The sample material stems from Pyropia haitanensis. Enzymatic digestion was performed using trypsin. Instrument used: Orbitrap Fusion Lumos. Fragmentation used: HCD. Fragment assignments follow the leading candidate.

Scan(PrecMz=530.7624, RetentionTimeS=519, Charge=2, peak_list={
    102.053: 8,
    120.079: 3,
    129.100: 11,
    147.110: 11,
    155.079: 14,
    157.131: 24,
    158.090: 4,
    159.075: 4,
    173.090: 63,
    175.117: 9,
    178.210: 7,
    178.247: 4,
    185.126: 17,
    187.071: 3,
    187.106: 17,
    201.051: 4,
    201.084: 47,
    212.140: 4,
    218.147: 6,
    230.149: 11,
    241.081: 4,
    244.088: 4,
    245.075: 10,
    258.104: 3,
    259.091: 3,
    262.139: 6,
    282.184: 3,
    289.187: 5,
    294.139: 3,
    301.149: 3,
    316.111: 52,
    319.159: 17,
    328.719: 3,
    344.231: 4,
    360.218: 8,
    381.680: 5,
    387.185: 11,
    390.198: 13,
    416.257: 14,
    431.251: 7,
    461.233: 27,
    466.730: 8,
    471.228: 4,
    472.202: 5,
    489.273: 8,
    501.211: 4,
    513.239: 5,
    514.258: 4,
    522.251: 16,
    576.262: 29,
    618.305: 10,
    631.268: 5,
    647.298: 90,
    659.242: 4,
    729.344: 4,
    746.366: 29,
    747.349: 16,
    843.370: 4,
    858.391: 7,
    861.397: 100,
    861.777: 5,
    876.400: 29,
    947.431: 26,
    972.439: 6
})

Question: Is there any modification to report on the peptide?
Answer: No.

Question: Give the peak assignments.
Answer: 147.110 is y1 +K | 218.147 is y2 +A | 289.187 is y3 +A | 360.218 is y4 +A | 489.273 is y5 +E | 618.305 is y6 +E | 747.349 is y7 +E | 876.400 is y8 +E | 947.431 is y9 +A | 185.126 is b2 +LA | 843.370 is b8 | 301.149 is y6-NH3++ | 729.344 is y7-H2O | 858.391 is y8-H2O | 157.131 is a2 | 522.251 is precursor-NH3++

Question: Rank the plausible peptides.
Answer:
1) LAEEEEAAAK	secure, 99%

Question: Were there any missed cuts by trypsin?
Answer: No.

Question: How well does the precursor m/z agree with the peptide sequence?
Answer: The calculated m/z comes out at 530.7615, for an error of +1.7 ppm.